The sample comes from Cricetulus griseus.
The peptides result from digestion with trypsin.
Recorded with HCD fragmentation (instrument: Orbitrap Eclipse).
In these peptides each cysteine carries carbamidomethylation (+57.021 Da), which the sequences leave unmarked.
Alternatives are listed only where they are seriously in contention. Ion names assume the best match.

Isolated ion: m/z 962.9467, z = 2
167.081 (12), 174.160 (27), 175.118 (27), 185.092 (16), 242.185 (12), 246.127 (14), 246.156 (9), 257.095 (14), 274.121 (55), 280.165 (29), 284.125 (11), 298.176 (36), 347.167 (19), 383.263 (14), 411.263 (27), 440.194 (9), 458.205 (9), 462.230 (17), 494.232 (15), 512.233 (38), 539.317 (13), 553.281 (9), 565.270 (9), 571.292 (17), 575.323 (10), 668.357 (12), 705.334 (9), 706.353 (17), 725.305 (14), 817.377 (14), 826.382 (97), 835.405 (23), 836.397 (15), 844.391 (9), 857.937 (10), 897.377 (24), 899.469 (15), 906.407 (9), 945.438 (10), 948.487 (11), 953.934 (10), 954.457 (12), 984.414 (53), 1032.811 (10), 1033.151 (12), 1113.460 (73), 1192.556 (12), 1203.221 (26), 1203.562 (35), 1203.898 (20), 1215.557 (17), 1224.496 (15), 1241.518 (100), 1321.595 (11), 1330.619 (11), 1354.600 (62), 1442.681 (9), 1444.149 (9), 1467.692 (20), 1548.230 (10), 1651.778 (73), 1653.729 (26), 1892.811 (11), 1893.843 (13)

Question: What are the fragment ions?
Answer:
ion	m/z
PS-H2O internal	167.081
y1	175.118
PS internal	185.092
a2	246.127
b2	274.121
PSL-H2O internal	280.165
PSL internal	298.176
y3	347.167
b4-H2O	440.194
b4	458.205
y4	494.232
PSLLQ internal	539.317
b5-H2O	553.281
y5	565.270
b5	571.292
PSLLQE internal	668.357
y6	725.305
y15-H2O++	817.377
y15++	826.382
y8	897.377
y16++	906.407
p-H2O++	953.934
y9	984.414
y10	1113.460
y11-NH3	1224.496
y11	1241.518
y12	1354.600
y13	1467.692
y15	1651.778

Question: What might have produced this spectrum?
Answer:
1) LCPSLLQESATCAFGDR | 0.99
Apparently also in the isolation window: LKPGEIDPNPETKPARPDPIDMDEDELEMLSEAR [z=4] - b2 242.185, y2 246.156, y4 462.230, y6 706.353, y10 1192.556, y11 1321.595, y16 1892.811